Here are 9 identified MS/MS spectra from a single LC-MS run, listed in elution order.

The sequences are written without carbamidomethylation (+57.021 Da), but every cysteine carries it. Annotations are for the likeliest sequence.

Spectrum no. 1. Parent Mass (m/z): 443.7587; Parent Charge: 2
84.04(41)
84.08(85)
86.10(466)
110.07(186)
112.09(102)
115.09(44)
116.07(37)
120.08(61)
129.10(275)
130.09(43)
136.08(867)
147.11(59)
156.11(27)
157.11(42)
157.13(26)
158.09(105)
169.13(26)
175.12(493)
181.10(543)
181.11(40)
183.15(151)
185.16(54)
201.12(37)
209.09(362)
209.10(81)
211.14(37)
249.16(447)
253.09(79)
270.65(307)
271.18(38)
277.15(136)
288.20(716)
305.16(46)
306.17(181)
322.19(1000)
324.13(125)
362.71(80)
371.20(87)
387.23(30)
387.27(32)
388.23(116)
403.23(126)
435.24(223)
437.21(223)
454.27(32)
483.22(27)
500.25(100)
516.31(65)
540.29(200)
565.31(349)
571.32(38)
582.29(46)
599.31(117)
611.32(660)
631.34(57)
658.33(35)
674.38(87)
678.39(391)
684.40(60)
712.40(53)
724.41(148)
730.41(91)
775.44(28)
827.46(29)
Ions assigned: 175.12 y1+ +R, 288.20 y2+ +I, 387.27 y3+ +V, 516.31 y4+ +E, 631.34 y5+ +D, 730.41 y6+ +V, 371.20 b3+ +RVD, 500.25 b4+ +E, 599.31 b5+ +V, 712.40 b6+ +I, 157.11 y1-H2O+, 158.09 y1-NH3+, 271.18 y2-NH3+, 483.22 b4-NH3+, 582.29 b5-NH3+, 571.32 a5+, 684.40 a6+, 435.24 precursor-NH3++, 84.04 immonium E-H2O, 86.10 immonium L/I, 112.09 immonium R-NH3
ID: RVDEVIR
Certainty: near certain
Mods: none | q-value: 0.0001 | Protein's organism: Prevotella intermedia
Likely also present: YLAHDIR [z=2] - 277.15 b2+, 403.23 y3+, 540.29 y4+, 611.32 y5+, 724.41 y6+

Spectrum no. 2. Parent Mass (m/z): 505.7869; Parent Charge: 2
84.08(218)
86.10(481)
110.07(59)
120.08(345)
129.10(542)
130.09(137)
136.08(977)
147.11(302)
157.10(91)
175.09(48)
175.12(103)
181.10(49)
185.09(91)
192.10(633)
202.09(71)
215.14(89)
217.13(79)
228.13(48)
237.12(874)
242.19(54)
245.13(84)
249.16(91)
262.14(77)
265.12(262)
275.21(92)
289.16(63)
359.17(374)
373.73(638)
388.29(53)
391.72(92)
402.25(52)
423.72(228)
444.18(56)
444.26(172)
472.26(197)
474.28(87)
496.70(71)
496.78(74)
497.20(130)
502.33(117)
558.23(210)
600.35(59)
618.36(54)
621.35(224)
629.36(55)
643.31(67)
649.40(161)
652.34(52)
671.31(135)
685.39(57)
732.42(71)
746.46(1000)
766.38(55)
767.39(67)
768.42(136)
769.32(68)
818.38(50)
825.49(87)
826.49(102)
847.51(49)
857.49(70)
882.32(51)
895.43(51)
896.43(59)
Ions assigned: 147.11 y1+ +K, 275.21 y2+ +K, 388.29 y3+ +I, 502.33 y4+ +N, 649.40 y5+ +F, 746.46 y6+ +P, 373.73 y6++, 847.51 y7+ +T, 265.12 b2+ +YT, 129.10 y1-H2O+, 130.09 y1-NH3+, 237.12 a2+, 496.78 precursor-H2O++, 217.13 int(PF-CO), 228.13 int(NI), 242.19 int(IK), 245.13 int(PF), 359.17 int(PFN), 472.26 int(PFNI), 600.35 int(PFNIK), 84.08 immonium K-NH3, 86.10 immonium L/I, 120.08 immonium F, 136.08 immonium Y
ID: YTPFNIKK
Certainty: near certain
Mods: none | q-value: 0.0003
Likely also present: IENSYIGGR [z=2] - 175.12 y1+, 289.16 y3+, 402.25 y4+, 652.34 y6+, 766.38 y7+, 895.43 y8+

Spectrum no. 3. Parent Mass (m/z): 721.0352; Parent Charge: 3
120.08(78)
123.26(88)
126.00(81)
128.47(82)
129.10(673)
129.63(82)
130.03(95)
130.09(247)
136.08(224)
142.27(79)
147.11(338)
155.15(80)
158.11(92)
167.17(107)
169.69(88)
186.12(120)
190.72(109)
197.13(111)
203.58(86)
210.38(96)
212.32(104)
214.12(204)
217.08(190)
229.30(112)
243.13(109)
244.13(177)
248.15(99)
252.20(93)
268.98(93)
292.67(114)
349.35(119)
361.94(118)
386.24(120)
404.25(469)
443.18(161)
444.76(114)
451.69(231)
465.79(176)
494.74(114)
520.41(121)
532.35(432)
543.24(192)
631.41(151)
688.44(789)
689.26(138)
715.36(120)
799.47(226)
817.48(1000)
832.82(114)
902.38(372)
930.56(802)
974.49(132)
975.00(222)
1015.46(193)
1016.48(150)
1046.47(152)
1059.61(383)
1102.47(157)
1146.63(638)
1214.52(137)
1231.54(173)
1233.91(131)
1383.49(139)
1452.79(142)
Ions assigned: 147.11 y1+ +K, 404.25 y4+ +GTV, 532.35 y5+ +K, 631.41 y6+ +V, 688.44 y7+ +G, 817.48 y8+ +E, 930.56 y9+ +I, 465.79 y9++, 1059.61 y10+ +E, 1146.63 y11+ +S, 974.49 y18++, 214.12 b2+ +VN, 902.38 b8+, 451.69 b8++, 1015.46 b9+ +L, 1102.47 b10+ +S, 1231.54 b11+ +E, 129.10 y1-H2O+, 130.09 y1-NH3+, 386.24 y4-H2O+, 799.47 y8-H2O+, 443.18 b8-NH3++, 543.24 b10-NH3++, 1214.52 b11-NH3+, 186.12 a2+, 715.36 precursor-NH3+++, 217.08 int(SE), 243.13 int(EI), 244.13 int(DK), 975.00 y18++ 13C
ID: VNDKNCGNLSEIEGVKGTVK
Certainty: near certain
Mods: only the fixed ones | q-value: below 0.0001

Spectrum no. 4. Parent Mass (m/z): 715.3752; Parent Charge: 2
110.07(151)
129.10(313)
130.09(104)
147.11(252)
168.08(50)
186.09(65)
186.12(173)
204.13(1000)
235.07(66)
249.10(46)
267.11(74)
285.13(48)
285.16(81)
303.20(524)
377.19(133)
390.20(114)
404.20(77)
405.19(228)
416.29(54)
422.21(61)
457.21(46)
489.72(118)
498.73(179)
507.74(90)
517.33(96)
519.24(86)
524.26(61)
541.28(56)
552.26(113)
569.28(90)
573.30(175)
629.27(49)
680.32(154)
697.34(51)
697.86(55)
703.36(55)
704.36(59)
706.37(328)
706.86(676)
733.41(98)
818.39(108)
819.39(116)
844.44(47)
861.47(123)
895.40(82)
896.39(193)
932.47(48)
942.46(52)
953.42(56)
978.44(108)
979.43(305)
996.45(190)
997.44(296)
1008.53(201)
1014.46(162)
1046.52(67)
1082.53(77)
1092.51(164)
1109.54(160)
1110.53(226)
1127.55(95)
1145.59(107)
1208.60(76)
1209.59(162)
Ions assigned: 147.11 y1+ +K, 204.13 y2+ +G, 303.20 y3+ +V, 416.29 y4+ +I, 517.33 y5+ +T, 733.41 y7+ +TD, 861.47 y8+ +Q, 1008.53 y9+ +F, 1145.59 y10+ +H, 573.30 y10++, 186.09 b2+ +QG, 285.16 b3+ +V, 422.21 b4+ +H, 569.28 b5+ +F, 697.34 b6+ +Q, 457.21 b8++ +TD, 1014.46 b9+ +T, 507.74 b9++, 1127.55 b10+ +I, 129.10 y1-H2O+, 130.09 y1-NH3+, 186.12 y2-H2O+, 844.44 y8-NH3+, 168.08 b2-H2O+, 404.20 b4-H2O+, 405.19 b4-NH3+, 552.26 b5-NH3+, 680.32 b6-NH3+, 895.40 b8-H2O+, 896.39 b8-NH3+, 996.45 b9-H2O+, 997.44 b9-NH3+, 498.73 b9-H2O++, 1109.54 b10-H2O+, 1110.53 b10-NH3+, 1208.60 b11-H2O+, 1209.59 b11-NH3+, 706.37 precursor-H2O++, 706.86 precursor-NH3++, 285.13 int(HF), 110.07 immonium H
ID: QGVHFQTDTIVGK
Certainty: near certain
Mods: none | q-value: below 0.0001
Likely also present: M[+15.9949]SM[+15.9949]NLDALEGEGK [z=2] - 235.07 b2+, 390.20 y4+, 519.24 y5+, 703.36 y7+, 818.39 y8+

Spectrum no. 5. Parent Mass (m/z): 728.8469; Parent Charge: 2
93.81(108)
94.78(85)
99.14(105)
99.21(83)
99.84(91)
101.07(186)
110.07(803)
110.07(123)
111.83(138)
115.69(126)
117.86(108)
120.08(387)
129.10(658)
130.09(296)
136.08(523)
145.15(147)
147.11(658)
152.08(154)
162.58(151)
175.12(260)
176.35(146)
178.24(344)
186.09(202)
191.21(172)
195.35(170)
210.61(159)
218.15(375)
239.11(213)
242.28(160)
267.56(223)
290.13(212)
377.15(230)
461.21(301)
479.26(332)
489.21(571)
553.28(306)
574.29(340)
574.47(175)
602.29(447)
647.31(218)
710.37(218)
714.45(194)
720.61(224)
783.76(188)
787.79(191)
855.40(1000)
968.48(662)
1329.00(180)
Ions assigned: 147.11 y1+ +K, 218.15 y2+ +A, 479.26 y4+ +FN, 855.40 y7+ +FND, 968.48 y8+ +I, 553.28 y9++ +H, 647.31 y11++ +ST, 489.21 b4+, 602.29 b5+ +I, 129.10 y1-H2O+, 130.09 y1-NH3+, 461.21 a4+, 574.29 a5+, 186.09 int(NA), 239.11 int(TH), 377.15 int(FND), 110.07 immonium H, 120.08 immonium F, 136.08 immonium Y
ID: YSTHIFNDFNAK
Certainty: near certain
Mods: none | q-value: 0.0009

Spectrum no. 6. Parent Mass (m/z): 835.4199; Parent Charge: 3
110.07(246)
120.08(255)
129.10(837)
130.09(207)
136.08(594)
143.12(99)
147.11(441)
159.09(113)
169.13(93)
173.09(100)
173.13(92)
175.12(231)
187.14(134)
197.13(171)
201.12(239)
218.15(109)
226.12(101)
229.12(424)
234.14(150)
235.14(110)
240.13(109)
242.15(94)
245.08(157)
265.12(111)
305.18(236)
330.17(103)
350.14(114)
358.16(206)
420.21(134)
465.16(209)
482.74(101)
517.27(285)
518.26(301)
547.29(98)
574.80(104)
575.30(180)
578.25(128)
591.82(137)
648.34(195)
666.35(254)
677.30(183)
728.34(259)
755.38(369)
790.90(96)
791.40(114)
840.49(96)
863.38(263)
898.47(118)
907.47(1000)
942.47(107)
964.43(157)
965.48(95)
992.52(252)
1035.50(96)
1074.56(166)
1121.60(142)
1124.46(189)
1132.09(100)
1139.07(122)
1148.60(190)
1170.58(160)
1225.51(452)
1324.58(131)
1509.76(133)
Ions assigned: 147.11 y1+ +K, 234.14 y2+ +S, 305.18 y3+ +A, 420.21 y4+ +D, 666.35 y6+ +FV, 907.47 y17++, 992.52 y19++ +GI, 229.12 b2+ +LD, 358.16 b3+ +E, 578.25 b5+ +YG, 129.10 y1-H2O+, 130.09 y1-NH3+, 648.34 y6-H2O+, 898.47 y17-H2O++, 1170.58 b22-H2O++, 201.12 a2+, 330.17 a3+, 226.12 int(PAG), 245.08 int(DE), 350.14 int(EYG), 465.16 int(DEYG), 110.07 immonium H, 120.08 immonium F, 136.08 immonium Y
ID: LDEYGIPYQRPAGGHAIFVDASK
Certainty: very likely
Mods: none | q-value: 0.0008
Likely also present: QKHLVEQFTAVTCTWCPTGSR [z=3] - 175.12 y1+, 517.27 y5+, 677.30 y6+, 863.38 y7+, 964.43 y8+, 1124.46 y9+, 1225.51 y10+, 1324.58 y11+

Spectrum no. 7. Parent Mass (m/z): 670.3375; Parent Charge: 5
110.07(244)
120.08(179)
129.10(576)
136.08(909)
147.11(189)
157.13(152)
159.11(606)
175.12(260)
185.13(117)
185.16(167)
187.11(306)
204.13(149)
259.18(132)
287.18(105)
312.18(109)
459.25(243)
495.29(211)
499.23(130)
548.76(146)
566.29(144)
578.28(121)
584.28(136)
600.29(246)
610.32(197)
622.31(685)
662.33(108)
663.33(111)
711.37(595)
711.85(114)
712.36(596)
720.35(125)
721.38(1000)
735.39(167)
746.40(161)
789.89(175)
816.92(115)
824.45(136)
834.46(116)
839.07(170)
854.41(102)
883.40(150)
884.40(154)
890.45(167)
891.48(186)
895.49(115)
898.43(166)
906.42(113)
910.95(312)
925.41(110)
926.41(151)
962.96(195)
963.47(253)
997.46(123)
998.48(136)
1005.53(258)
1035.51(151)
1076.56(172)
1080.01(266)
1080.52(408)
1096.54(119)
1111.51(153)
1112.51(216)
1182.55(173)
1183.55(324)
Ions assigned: 175.12 y1+ +R, 312.18 y2+ +H, 459.25 y3+ +F, 622.31 y4+ +Y, 721.38 y5+ +V, 834.46 y6+ +I, 891.48 y7+ +G, 1005.53 y8+ +N, 1076.56 y9+ +A, 600.29 b5+, 883.40 b8+ +PGE, 997.46 b9+ +N, 499.23 b9++, 548.76 b10++ +V, 584.28 b11++ +A, 906.42 b17++, 962.96 b18++ +L, 1080.01 b20++ +YA, 720.35 b20+++, 157.13 int(AL-CO), 185.13 int(AL), 110.07 immonium H, 120.08 immonium F, 136.08 immonium Y, 884.40 b8+ 13C, 963.47 b18++ 13C, 1080.52 b20++ 13C
ID: GNKHYPGENVAQGKDDTLYALANGIVYFHR
Certainty: near certain
Mods: none | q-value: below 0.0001 | Protein's organism: Prevotella intermedia

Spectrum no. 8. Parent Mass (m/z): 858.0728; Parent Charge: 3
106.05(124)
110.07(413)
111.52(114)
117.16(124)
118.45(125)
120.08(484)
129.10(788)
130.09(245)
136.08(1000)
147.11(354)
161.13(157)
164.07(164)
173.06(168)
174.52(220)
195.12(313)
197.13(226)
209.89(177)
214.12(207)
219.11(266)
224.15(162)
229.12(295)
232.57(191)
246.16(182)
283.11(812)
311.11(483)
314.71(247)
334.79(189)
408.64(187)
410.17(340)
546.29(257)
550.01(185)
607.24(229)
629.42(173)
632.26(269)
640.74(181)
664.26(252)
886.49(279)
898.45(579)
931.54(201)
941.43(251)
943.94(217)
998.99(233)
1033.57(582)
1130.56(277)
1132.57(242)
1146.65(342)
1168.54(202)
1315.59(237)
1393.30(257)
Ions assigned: 147.11 y1+ +K, 546.29 y5+, 886.49 y8+ +NLL, 1033.57 y9+ +F, 1146.65 y10+ +I, 311.11 b2+ +M[+15.9949]Y, 410.17 b3+ +V, 607.24 b9++, 664.26 b10++ +N, 129.10 y1-H2O+, 130.09 y1-NH3+, 283.11 a2+, 214.12 int(NV), 229.12 int(LD), 110.07 immonium H, 120.08 immonium F, 136.08 immonium Y
ID: M[+15.9949]YVDEM[+15.9949]HFQNVIFNLLDNAVK
Certainty: very likely
Mods: oxidation on M1 and oxidation on M6 | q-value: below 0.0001

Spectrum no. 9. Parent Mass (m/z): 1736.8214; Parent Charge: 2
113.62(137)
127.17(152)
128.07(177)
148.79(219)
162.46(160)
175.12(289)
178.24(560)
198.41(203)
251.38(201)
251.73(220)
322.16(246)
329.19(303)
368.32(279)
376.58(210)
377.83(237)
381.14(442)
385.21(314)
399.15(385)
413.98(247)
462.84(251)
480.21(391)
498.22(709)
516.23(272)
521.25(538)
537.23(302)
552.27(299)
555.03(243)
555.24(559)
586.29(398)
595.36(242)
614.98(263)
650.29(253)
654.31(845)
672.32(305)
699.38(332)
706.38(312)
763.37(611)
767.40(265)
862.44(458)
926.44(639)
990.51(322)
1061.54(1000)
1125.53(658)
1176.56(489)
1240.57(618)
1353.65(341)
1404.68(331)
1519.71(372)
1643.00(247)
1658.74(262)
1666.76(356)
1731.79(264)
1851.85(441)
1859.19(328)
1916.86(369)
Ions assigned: 175.12 y1+ +R, 322.16 y2+ +M[+15.9949], 521.25 y4+ +QA, 650.29 y5+ +E, 763.37 y6+ +L, 926.44 y7+ +Y, 1125.53 y9+ +AQ, 1240.57 y10+ +D, 1353.65 y11+ +I, 516.23 b5+, 672.32 b7+ +GV, 329.19 y3-CH4SO+, 586.29 y5-CH4SO+, 699.38 y6-CH4SO+, 862.44 y7-CH4SO+, 990.51 y8-CH4SO+, 1061.54 y9-CH4SO+, 1176.56 y10-CH4SO+, 1404.68 y12-CH4SO+, 1519.71 y13-CH4SO+, 1666.76 y14-CH4SO+, 1851.85 y16-CH4SO+, 399.15 b4-H2O+, 498.22 b5-H2O+, 555.24 b6-H2O+, 654.31 b7-H2O+, 767.40 b8-H2O+, 385.21 int(GVLD)
ID: EGETVGVLDIDSTQLNAFDDIDAQYLEQAM[+15.9949]R
Certainty: very likely
Mods: oxidation on M30 | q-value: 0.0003

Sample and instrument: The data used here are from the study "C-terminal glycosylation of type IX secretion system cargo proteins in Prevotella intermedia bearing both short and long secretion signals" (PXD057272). In terms of species, the sample is from Prevotella intermedia ATCC 25611 = DSM 20706. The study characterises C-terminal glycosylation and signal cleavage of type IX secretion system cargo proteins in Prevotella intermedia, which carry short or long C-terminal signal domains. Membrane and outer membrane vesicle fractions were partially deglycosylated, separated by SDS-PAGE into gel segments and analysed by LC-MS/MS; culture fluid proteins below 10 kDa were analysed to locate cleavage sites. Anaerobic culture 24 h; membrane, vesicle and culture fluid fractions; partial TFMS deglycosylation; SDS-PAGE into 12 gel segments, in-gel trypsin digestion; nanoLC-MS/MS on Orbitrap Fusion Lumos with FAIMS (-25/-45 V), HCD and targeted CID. The sample: strain: ATCC 25611; medium: brain-heart infusion and tryptic soy broth with hemin, vitamin K and cysteine; time: 24 h growth. Protease: trypsin. Note that the instrument was Orbitrap Fusion Lumos.